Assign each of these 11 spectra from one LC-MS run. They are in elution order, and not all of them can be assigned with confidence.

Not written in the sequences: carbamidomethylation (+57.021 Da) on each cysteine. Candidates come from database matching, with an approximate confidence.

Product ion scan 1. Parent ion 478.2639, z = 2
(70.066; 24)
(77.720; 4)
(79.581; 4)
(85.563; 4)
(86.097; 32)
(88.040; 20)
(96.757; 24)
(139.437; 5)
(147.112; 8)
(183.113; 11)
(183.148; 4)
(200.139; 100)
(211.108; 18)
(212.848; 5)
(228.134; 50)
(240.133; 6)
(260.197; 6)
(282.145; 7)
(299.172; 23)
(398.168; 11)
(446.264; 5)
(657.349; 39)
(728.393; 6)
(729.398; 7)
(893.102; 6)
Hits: {"NLAPNADIK": "firm, 99%"}
Theoretical neutral mass: 954.5134 Da
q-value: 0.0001
Observed mass: 954.513 Da
Interpreted peaks: Imm-P = 70.066, Imm-L/I = 86.097, Imm-D = 88.040, y1 = 147.112, a2 = 200.139, b2-17 = 211.108, b2 = 228.134, y2 = 260.197, b3-17 = 282.145, b3 = 299.172, int(PNAD) = 398.168, y4 = 446.264, y7 = 728.393

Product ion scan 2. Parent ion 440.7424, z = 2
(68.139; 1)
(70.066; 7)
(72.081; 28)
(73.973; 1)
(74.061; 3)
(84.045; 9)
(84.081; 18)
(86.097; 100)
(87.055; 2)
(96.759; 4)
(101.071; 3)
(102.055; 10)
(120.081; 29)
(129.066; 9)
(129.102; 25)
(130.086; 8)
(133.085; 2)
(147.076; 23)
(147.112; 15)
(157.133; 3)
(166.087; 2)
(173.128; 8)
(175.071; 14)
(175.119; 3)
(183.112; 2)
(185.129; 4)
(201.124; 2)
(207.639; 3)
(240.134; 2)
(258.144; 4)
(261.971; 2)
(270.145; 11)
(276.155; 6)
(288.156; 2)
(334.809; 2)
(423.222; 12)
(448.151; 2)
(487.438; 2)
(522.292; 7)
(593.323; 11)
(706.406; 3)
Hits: {"SSLAVFEK": "firm, 99%"}
Theoretical neutral mass: 879.4702 Da
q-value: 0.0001
Observed mass: 879.470 Da
Interpreted peaks: Imm-V = 72.081, Imm-E-18 = 84.045, Imm-K-17 = 84.081, Imm-L/I = 86.097, Imm-E = 102.055, Imm-F = 120.081, y1-18 = 129.102, y1-17 = 130.086, a2 = 147.076, y1 = 147.112, int(LA-28) = 157.133, int(SL-28) = 173.128, b2 = 175.071, int(SL-18) = 183.112, int(LA) = 185.129, int(SL) = 201.124, y2-18 = 258.144, b3-18 = 270.145, y2 = 276.155, b3 = 288.156, y3 = 423.222, y4 = 522.292, y5 = 593.323, y6 = 706.406

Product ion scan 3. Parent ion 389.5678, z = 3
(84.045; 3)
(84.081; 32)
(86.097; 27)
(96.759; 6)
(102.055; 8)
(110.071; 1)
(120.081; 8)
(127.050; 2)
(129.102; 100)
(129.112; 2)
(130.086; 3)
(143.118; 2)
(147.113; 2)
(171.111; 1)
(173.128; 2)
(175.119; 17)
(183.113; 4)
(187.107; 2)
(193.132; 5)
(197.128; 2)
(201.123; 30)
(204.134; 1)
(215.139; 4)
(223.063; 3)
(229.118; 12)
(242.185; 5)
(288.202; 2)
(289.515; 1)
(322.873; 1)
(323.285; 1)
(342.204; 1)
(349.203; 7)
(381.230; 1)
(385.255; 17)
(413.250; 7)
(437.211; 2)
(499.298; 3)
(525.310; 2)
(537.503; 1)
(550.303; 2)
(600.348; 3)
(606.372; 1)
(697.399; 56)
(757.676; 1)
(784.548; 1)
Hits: {"VELKPTNPIR": "firm, 99%"}
Theoretical neutral mass: 1165.6819 Da
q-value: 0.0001
Observed mass: 1165.682 Da
Interpreted peaks: Imm-E-18 = 84.045, Imm-K-17 = 84.081, Imm-L/I = 86.097, Imm-E = 102.055, Imm-R = 129.112, y1 = 175.119, y3^2+ = 193.132, a2 = 201.123, b2 = 229.118, int(LK) = 242.185, y2 = 288.202, b3 = 342.204, y6^2+ = 349.203, y3 = 385.255, y7^2+ = 413.250, y4 = 499.298, y9-18^2+ = 525.310, y5 = 600.348, y6 = 697.399

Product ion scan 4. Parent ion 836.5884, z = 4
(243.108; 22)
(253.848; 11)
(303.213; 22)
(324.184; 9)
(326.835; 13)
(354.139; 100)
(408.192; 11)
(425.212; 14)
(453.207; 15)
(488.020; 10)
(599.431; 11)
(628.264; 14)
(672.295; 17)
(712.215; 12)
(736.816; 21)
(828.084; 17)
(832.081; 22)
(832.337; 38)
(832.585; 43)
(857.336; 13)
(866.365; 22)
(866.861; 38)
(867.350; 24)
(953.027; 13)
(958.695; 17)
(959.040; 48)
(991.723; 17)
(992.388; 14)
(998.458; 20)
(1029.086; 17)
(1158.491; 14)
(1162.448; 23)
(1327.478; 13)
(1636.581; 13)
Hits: {"QNQVCDFKTDCTDGSDEANCGTCTFEKR": "good, 90%"}
Theoretical neutral mass: 3342.3282 Da
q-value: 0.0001
Observed mass: 3342.324 Da
Interpreted peaks: b2 = 243.108, y2 = 303.213, b3-17 = 354.139, b4-17 = 453.207, y10-17^2+ = 628.264, y11^2+ = 672.295, y12^2+ = 736.816, p-18^4+ = 832.081, p-17^4+ = 832.337, p-17^4+ iso1 = 832.585, y15-18^2+ = 857.336, y15^2+ = 866.365, y15^2+ iso1 = 866.861, y24^3+ = 958.695, y25^3+ = 991.723, b17-17^2+ = 992.388, y8 = 998.458, y9 = 1158.491, y20^2+ = 1162.448

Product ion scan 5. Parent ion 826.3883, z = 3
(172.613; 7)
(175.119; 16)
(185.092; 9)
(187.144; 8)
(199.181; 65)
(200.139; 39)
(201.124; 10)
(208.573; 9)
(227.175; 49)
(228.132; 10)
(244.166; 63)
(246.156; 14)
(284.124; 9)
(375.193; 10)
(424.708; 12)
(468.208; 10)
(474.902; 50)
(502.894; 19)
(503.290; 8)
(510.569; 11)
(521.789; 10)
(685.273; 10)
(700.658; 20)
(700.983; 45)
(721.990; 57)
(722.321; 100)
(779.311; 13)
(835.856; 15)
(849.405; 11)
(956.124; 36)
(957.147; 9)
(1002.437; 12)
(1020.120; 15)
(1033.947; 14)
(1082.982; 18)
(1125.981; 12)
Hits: {"ILSPPADILGMM[Oxidation]DSGDDTEKEAR": "tentative, 60%", "ILSPPADILGM[Oxidation]MDSGDDTEKEAR": "speculative, 25%"}
Localization is not certain.
Observed mass: 2476.143 Da
Interpreted peaks (best match): y1 = 175.119, a2 = 199.181, b2 = 227.175, y2 = 246.156, int(PAD) = 284.124, y3 = 375.193, y7^2+ = 424.708, y4 = 503.290, y12^2+ = 685.273, y20^3+ = 721.990, y20^3+ iso1 = 722.321, y14^2+ = 779.311, y15^2+ = 835.856, y9-18 = 1002.437, y19^2+ = 1033.947, y21^2+ = 1125.981

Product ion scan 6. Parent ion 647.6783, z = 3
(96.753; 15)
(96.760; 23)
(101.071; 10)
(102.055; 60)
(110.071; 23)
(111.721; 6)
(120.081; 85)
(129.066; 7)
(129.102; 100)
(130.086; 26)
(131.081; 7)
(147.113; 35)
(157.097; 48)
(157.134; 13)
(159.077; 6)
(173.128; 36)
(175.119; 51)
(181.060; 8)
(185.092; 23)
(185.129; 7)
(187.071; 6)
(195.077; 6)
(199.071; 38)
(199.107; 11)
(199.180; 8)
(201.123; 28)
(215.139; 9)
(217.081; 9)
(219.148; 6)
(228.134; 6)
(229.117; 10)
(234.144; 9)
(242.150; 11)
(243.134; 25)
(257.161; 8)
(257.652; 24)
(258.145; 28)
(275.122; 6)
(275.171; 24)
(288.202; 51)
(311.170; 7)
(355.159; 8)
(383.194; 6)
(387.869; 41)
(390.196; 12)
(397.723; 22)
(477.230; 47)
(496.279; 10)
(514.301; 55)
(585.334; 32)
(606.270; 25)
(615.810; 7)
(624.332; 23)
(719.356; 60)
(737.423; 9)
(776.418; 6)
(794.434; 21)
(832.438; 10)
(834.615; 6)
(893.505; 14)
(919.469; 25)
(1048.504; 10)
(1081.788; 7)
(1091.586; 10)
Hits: {"SPPTIQLGVESILESDQK": "firm, 99%"}
Theoretical neutral mass: 1940.0102 Da
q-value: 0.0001
Observed mass: 1940.013 Da
Interpreted peaks: Imm-Q = 101.071, Imm-E = 102.055, y1-18 = 129.102, y1-17 = 130.086, y1 = 147.113, a2 = 157.097, b2 = 185.092, y2-18 = 257.161, y2-17 = 258.145, y2 = 275.171, b4 = 383.194, y3 = 390.196, y4 = 477.230, b5 = 496.279, y5 = 606.270, b6 = 624.332, y6 = 719.356, b7 = 737.423, b8-18 = 776.418, b8 = 794.434, y7 = 832.438, b9 = 893.505, y8 = 919.469, y9 = 1048.504

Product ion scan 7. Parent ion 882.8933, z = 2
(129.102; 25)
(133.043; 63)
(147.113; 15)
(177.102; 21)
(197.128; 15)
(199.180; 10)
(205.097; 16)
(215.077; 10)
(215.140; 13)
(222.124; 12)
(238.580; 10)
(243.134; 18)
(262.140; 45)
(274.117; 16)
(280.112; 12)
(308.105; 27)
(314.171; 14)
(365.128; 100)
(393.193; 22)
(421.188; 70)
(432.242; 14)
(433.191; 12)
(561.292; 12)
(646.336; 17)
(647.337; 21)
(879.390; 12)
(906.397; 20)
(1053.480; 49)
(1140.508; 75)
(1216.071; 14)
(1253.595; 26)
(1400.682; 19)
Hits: {"GFCFLSFDTEEAVDK": "firm, 99%"}
Theoretical neutral mass: 1763.7713 Da
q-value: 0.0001
Observed mass: 1763.772 Da
Interpreted peaks: y1-18 = 129.102, Imm-C(cam) = 133.043, y1 = 147.113, a2 = 177.102, b2 = 205.097, y2 = 262.140, int(FC-28) = 280.112, int(FC) = 308.105, b3 = 365.128, int(CFL) = 421.188, y4 = 432.242, y5 = 561.292, y8 = 906.397, y9 = 1053.480, y10 = 1140.508, y11 = 1253.595, y12 = 1400.682

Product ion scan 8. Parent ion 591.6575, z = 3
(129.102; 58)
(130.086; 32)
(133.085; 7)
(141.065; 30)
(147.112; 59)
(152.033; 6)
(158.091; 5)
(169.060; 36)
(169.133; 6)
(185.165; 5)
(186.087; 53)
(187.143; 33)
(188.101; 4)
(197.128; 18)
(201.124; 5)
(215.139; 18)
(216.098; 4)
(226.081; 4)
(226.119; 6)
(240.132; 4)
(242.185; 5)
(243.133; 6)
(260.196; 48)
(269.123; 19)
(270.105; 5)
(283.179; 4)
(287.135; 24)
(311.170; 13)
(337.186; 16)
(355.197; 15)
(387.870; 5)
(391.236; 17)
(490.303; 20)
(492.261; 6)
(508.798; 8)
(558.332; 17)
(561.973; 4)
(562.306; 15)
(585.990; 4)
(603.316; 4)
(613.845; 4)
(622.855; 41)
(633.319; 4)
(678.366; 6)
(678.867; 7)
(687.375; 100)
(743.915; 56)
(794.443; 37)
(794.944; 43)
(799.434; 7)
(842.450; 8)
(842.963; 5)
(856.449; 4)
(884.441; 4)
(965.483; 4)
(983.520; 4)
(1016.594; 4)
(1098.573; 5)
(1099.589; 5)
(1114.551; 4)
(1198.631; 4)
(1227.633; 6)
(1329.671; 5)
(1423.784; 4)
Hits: {"ANTLEEVQRLEVMLK": "firm, 99%"}
Theoretical neutral mass: 1771.9502 Da
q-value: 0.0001
Observed mass: 1771.951 Da
Interpreted peaks: y1-18 = 129.102, y1-17 = 130.086, y1 = 147.112, a2 = 158.091, b2-17 = 169.060, b2 = 186.087, int(TL-28) = 187.143, int(NT-28) = 188.101, int(TL-18) = 197.128, int(TL) = 215.139, int(NT) = 216.098, y2-18 = 242.185, int(LE) = 243.133, y2 = 260.196, b3-18 = 269.123, b3-17 = 270.105, b3 = 287.135, y3 = 391.236, y4 = 490.303, y8^2+ = 508.798, y9^2+ = 558.332, y10-18^2+ = 613.845, y10^2+ = 622.855, y11-18^2+ = 678.366, y11-17^2+ = 678.867, y11^2+ = 687.375, y12^2+ = 743.915, y13^2+ = 794.443, y13^2+ iso1 = 794.944, y14-18^2+ = 842.450, y8 = 1016.594

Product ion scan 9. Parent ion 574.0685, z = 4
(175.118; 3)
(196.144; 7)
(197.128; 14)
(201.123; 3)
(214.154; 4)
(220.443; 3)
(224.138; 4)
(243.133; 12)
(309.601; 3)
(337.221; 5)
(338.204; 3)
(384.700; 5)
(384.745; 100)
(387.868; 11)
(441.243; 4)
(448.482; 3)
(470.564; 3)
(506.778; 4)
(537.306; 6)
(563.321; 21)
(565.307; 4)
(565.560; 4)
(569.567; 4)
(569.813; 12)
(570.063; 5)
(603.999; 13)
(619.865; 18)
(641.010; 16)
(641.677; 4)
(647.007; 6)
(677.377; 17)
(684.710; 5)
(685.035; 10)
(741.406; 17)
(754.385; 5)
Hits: {"QLLEAEKQDLLEDLRNLPR": "firm, 99%"}
Theoretical neutral mass: 2292.2438 Da
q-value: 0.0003
Observed mass: 2292.245 Da
Interpreted peaks: y1 = 175.118, a2 = 214.154, b2-18 = 224.138, int(LE) = 243.133, b3-18 = 337.221, b3-17 = 338.204, y6^2+ = 384.745, y8^2+ = 506.778, y13^3+ = 537.306, y9^2+ = 563.321, p-18^4+ = 569.567, p-17^4+ = 569.813, p-17^4+ iso1 = 570.063, y15^3+ = 603.999, y10^2+ = 619.865, y16^3+ = 647.007, y11^2+ = 677.377, y17^3+ = 684.710, y12^2+ = 741.406, b13-18^2+ = 754.385

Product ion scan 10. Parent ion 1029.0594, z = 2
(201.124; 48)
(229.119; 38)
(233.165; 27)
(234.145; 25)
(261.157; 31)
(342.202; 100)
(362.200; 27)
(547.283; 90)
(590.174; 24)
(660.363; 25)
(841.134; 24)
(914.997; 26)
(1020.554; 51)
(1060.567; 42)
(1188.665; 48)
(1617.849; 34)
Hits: {"EVLVDEAIKTAEVIANQSK": "good, 90%"}
Theoretical neutral mass: 2056.1052 Da
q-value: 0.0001
Observed mass: 2056.104 Da
Interpreted peaks: a2 = 201.124, b2 = 229.119, y2 = 234.145, b3 = 342.202, y3 = 362.200, y5 = 547.283, y6 = 660.363, y17^2+ = 914.997, p-17^2+ = 1020.554, y10 = 1060.567, y11 = 1188.665

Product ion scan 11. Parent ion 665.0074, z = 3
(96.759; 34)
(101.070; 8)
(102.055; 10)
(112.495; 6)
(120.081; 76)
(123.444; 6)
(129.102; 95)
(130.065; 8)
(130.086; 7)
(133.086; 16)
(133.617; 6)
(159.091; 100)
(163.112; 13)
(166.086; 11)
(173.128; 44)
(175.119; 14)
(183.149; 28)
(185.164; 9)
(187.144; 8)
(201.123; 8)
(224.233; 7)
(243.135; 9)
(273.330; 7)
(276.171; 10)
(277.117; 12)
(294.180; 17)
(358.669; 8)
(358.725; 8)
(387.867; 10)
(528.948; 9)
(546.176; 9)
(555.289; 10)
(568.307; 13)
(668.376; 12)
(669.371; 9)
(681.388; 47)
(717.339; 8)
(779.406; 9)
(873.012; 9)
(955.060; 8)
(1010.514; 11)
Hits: {"KPEVNIVDDWEINFKF": "good, 90%"}
Theoretical neutral mass: 1991.9993 Da
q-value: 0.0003
Observed mass: 1992.000 Da
Interpreted peaks: Imm-E = 102.055, Imm-F = 120.081, Imm-W = 159.091, y1 = 166.086, int(EI) = 243.135, y2-18 = 276.171, y2 = 294.180, y4 = 555.289, b5 = 568.307, y5 = 668.376, b6 = 681.388, y6-18 = 779.406, b9 = 1010.514

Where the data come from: Species of origin: Trichoplax sp. H2. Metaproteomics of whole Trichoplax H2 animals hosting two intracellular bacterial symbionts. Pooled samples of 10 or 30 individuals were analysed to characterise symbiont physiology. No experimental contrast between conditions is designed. Conditions of this sample: material: whole animals. Digestion of the proteins employed trypsin. Acquired on Q Exactive with HCD.